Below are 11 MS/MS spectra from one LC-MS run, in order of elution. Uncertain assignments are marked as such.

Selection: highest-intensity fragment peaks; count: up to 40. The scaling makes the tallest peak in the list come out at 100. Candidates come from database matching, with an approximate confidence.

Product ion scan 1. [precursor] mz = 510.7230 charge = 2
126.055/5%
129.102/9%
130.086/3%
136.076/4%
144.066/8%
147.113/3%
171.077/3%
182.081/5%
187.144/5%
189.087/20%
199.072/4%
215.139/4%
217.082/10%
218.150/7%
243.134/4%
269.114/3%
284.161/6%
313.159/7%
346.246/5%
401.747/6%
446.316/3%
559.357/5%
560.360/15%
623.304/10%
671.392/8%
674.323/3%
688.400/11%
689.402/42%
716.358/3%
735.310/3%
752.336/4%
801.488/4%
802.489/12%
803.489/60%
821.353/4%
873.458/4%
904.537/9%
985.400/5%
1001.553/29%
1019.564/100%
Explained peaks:
182.081: y1
269.114: y2
752.336: b7
735.310: b7-NH3
821.353: b8-H2O
136.076: Y immonium
Best hit: QHVDTGNSY
Assignment confidence: high, 90%
Could also be: none found
Intensity explained: 5% | Cleavages seen: 2 of 8 | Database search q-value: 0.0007 | Precursor neutral mass: 1019.431 Da | Order taken from the database: Q1-N7
Looks chimeric with: DTIENVKAK (2+, m/z 509.28): y1 147.113, b2 217.082, y2 218.150, y3 346.246, y5 559.357, y6 688.400, y7 801.488

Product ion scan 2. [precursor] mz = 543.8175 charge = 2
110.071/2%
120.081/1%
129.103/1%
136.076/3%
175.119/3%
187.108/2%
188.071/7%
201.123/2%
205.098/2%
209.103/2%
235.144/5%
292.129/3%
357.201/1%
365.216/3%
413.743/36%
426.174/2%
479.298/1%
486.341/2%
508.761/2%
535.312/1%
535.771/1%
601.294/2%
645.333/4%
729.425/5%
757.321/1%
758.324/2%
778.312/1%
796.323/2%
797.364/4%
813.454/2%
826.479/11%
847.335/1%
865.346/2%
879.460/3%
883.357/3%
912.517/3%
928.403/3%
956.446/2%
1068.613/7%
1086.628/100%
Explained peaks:
175.119: y1
486.341: y4
479.298: y8^2
601.294: b5
813.454: b7
912.517: b8
201.123: a2
535.312: precursor-NH3^2
1086.628: precursor
Best hit: EVTRDVIVR
Assignment confidence: high, 90%
Could also be: none found
Intensity explained: 48% | Cleavages seen: 4 of 8 | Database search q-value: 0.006 | Precursor neutral mass: 1085.620 Da | Order taken from the database: V2-D5, V6-I7

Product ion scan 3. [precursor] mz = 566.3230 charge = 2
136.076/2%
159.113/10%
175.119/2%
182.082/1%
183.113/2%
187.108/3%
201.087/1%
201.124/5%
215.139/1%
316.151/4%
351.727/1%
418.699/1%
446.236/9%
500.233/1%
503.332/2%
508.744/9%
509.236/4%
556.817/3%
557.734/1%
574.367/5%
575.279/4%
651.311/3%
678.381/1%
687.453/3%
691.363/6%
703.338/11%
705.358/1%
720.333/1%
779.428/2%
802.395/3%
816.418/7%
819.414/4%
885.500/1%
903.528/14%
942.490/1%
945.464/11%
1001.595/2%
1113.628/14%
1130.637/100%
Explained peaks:
175.119: y1
503.332: y4
574.367: y5
687.453: y6
903.528: y8
316.151: b3
201.124: a2
Best hit: EVSELATVKR
Assignment confidence: high, 90%
Could also be: none found
Intensity explained: 14% | Cleavages seen: 6 of 9 | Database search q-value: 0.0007 | Precursor neutral mass: 1130.631 Da | Order taken from the database: E1-V2, T7-K9
Looks chimeric with: SVEIQEPSSR (2+, m/z 566.29): b2 187.108, y4 446.236, y5 575.279, y6 703.338, y7 816.418, y8 945.464

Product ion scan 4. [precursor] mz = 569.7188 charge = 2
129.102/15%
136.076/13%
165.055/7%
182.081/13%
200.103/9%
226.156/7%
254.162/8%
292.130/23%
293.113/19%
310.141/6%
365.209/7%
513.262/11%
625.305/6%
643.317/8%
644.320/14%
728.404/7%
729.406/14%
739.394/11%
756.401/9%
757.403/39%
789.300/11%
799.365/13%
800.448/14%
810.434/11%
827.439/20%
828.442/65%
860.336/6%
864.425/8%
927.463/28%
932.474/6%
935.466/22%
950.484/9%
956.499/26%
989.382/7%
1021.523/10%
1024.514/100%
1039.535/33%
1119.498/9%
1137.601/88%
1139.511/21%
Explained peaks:
789.300: b6
860.336: b7
989.382: b8
136.076: Y immonium
Best hit: MHDYNQAEM
Assignment confidence: high, 90%
Could also be: none found
Intensity explained: 5% | Cleavages seen: 3 of 8 | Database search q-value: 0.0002 | Precursor neutral mass: 1137.423 Da | Order taken from the database: M1-Q6

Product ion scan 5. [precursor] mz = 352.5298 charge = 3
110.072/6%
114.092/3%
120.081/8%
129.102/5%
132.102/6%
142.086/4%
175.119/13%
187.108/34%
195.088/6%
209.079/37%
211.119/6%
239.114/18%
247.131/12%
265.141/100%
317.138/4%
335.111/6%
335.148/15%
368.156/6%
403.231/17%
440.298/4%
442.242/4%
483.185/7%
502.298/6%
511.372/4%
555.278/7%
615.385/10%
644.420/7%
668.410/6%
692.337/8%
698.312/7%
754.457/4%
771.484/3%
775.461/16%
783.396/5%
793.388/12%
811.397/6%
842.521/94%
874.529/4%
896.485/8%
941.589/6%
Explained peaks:
132.102: y1
239.114: b2
368.156: b3
483.185: b4
698.312: b6
811.397: b7
114.092: y1-H2O
793.388: b7-H2O
211.119: a2
783.396: a7
110.072: H immonium
Best hit: THEDSKILL
Assignment confidence: high, 90%
Could also be: none found
Intensity explained: 16% | Cleavages seen: 6 of 8 | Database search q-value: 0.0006 | Precursor neutral mass: 1054.568 Da | Order taken from the database: T1-H2, S5-K6
Looks chimeric with: DVARLVVER (3+, m/z 352.88): y1 175.119, y3 403.231, b4 442.242, y4 502.298, y5 615.385, y6 771.484, y7 842.521, y8 941.589

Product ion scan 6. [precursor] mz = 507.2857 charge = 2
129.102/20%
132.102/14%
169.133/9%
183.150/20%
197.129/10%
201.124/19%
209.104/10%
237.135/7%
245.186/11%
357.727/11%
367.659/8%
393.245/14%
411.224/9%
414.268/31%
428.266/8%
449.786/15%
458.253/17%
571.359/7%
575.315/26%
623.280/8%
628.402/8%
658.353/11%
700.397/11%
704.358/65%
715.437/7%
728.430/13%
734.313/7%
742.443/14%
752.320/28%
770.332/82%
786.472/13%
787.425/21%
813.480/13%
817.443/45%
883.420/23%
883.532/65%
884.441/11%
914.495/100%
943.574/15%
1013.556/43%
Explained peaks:
575.315: y5
704.358: y6
817.443: y7
914.495: y8
197.129: b2
169.133: a2
1013.556: precursor
Best hit: VPIESIERA
Assignment confidence: very high, 99%
Could also be: none found
Intensity explained: 34% | Cleavages seen: 4 of 8 | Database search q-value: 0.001 | Precursor neutral mass: 1012.557 Da | Order taken from the database: S5-A9
Looks chimeric with: MPASPVLTKA (2+, m/z 507.79): y6 628.402, y7 715.437, y8 786.472, y9 883.532

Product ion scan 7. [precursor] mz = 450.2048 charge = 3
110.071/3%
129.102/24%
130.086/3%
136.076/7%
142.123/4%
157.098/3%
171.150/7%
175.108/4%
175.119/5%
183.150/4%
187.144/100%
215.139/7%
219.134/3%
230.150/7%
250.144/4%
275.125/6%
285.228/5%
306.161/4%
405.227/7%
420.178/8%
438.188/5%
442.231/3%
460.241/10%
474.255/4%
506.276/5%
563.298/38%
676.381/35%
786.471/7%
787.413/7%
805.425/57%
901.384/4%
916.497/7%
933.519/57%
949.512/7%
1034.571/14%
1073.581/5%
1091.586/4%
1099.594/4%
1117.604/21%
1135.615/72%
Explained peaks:
275.125: b2
438.188: b3
420.178: b3-H2O
110.071: H immonium
136.076: Y immonium
Best hit: HHYPGPGNHFW
Assignment confidence: low, 60%
Could also be: none found
Precursor neutral mass: 1347.593 Da
Looks chimeric with: TITTKELGTVMR (3+, m/z 450.59): y1 175.119, b2 215.139, y2 306.161, y3 405.227, y4 506.276, y5 563.298, y6 676.381, y7 805.425, y8 933.519, y9 1034.571, y10 1135.615

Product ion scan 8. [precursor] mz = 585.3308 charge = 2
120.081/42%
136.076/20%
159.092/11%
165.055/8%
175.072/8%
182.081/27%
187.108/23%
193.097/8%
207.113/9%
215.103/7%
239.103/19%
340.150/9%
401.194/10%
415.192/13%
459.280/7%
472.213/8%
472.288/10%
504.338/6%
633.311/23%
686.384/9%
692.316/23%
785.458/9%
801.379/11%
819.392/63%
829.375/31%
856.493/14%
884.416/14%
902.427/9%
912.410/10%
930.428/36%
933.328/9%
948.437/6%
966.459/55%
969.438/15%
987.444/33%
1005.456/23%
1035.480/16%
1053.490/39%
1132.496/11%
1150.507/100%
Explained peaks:
472.288: y4
686.384: y6
785.458: y7
856.493: y8
215.103: b2
187.108: a2
Best hit: DVVAVVDPVTR
Assignment confidence: high, 90%
Could also be: none found
Intensity explained: 9% | Cleavages seen: 5 of 10 | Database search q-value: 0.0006 | Precursor neutral mass: 1168.647 Da | Order taken from the database: D1-V2, V6-D7, P8-R11
Looks chimeric with: DSFWRHTGY (2+, m/z 584.76): y1 182.081, y2 239.103, y3 340.150, y5 633.311, b5 692.316, y6 819.392, b6 829.375, b7 930.428, y7 966.459, b8 987.444, y8 1053.490

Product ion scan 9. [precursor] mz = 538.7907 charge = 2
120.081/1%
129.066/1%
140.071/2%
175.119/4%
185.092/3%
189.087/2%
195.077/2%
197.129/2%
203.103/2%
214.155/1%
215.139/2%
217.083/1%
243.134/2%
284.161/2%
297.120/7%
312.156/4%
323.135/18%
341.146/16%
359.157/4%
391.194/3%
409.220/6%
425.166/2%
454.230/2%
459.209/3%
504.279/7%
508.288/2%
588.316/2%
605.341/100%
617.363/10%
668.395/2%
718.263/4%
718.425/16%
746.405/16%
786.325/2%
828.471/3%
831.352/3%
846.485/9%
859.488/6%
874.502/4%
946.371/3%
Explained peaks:
175.119: y1
409.220: y3
508.288: y4
605.341: y5
718.425: y6
846.485: y7
359.157: b3
588.316: y5-NH3
828.471: y7-H2O
341.146: b3-H2O
454.230: b4-H2O
203.103: a2
197.129: int. PV
284.161: int. PVS
120.081: F immonium
Best hit: ETQLPVSFR
Assignment confidence: very high, 99%
Could also be: none found
Intensity explained: 60% | Cleavages seen: 6 of 8 | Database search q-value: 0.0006 | Precursor neutral mass: 1075.567 Da | Order taken from the database: E1-T2, S7-F8
Looks chimeric with: DTIEIITDR (2+, m/z 538.29): b2 217.083, y3 391.194, b4 459.209, y4 504.279, y5 617.363, y6 746.405, y7 859.488

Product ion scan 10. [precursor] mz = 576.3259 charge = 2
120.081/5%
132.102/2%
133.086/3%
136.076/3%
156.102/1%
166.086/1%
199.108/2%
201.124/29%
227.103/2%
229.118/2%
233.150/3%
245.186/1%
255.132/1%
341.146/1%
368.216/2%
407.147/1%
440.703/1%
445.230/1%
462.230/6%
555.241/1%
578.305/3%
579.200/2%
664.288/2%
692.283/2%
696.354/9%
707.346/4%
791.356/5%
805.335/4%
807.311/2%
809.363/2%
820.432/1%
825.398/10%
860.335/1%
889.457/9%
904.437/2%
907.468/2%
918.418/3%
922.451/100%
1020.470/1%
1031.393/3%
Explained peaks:
132.102: y1
245.186: y2
578.305: b5
707.346: b6
820.432: b7
907.468: b8
889.457: b8-H2O
445.230: b8-H2O^2
Best hit: NHINVELSLL
Assignment confidence: high, 90%
Could also be: none found
Intensity explained: 10% | Cleavages seen: 5 of 9 | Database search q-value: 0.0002 | Precursor neutral mass: 1150.637 Da | Order taken from the database: N1-V5

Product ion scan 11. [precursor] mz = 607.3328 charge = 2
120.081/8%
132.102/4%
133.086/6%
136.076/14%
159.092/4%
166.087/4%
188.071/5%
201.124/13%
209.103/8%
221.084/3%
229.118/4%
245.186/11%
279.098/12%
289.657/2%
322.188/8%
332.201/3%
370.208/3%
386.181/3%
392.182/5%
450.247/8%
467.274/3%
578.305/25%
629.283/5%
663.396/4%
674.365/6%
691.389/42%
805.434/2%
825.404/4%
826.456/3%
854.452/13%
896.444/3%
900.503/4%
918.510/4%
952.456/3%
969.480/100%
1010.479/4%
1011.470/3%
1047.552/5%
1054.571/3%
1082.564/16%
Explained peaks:
132.102: y1
245.186: y2
209.103: b2
322.188: b3
450.247: b4
578.305: b5
289.657: b5^2
691.389: b6
854.452: b7
969.480: b8
1082.564: b9
674.365: b6-NH3
952.456: b8-NH3
663.396: a6
826.456: a7
1054.571: a9
201.124: int. DL-CO
229.118: int. DL
279.098: int. YD
370.208: int. IQQ
392.182: int. LYD
136.076: Y immonium
Best hit: AHIQQLYDLL
Assignment confidence: very high, 99%
Could also be: none found
Intensity explained: 81% | Cleavages seen: 8 of 9 | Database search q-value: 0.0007 | Precursor neutral mass: 1212.651 Da | Order taken from the database: A1-H2
Looks chimeric with: THFWGPVANW (2+, m/z 607.79): b3 386.181, b5 629.283, b7 825.404, b8 896.444, b9 1010.479

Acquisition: organism=Homo sapiens. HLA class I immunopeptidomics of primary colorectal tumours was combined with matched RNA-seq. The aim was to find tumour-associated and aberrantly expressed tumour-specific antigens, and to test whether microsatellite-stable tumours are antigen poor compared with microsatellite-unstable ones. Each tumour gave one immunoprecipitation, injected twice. Sample details: material: primary tumor tissue (colon); clinical group: colorectal adenocarcinoma; extract: HLA class I peptides (W6/32 immunoprecipitation). The peptides were measured without protease digestion. The instrument was Orbitrap Ascend.